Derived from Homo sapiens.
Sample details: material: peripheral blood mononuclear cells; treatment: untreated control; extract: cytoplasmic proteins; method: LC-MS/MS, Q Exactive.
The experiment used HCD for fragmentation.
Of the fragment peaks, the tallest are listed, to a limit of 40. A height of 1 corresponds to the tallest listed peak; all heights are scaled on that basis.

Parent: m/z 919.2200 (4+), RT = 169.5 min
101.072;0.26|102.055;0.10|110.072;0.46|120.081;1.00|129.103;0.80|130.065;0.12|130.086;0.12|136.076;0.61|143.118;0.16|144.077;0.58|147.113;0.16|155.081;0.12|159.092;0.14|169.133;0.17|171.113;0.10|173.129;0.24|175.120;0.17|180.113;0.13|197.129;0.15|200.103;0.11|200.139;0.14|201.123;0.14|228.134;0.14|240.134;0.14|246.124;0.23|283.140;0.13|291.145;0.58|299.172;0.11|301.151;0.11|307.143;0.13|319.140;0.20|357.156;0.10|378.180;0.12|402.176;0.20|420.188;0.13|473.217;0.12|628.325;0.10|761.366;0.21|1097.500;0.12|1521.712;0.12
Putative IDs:
  [+43.0058]-AGFTAQVIILNHPGQISAGYAPVLDC[+57.0215]HTAHIAC[+57.0215]K [60%]
  something else [40%]
Precursor neutral mass: 3672.851 Da
Ions assigned:
* 101.072 = immonium Q
* 110.072 = immonium H
* 120.081 = immonium F
* 129.103 = y1-H2O
* 130.086 = y1-NH3
* 136.076 = immonium Y
* 144.077 = a2
* 147.113 = y1
* 155.081 = PG internal
* 169.133 = PV-CO internal
* 173.129 = IS-CO internal
* 197.129 = PV internal
* 200.103 = AQ internal
* 200.139 = QV-CO internal
* 201.123 = IS internal
* 228.134 = QV internal
* 283.140 = PGQ internal
* 291.145 = a3
* 299.172 = AQV internal
* 301.151 = TAQ internal
* 307.143 = y2
* 319.140 = b3
* 378.180 = y3
* 402.176 = b4-H2O
* 420.188 = b4
* 473.217 = b5-H2O
* 628.325 = y5
* 761.366 = y13++
* 1097.500 = y9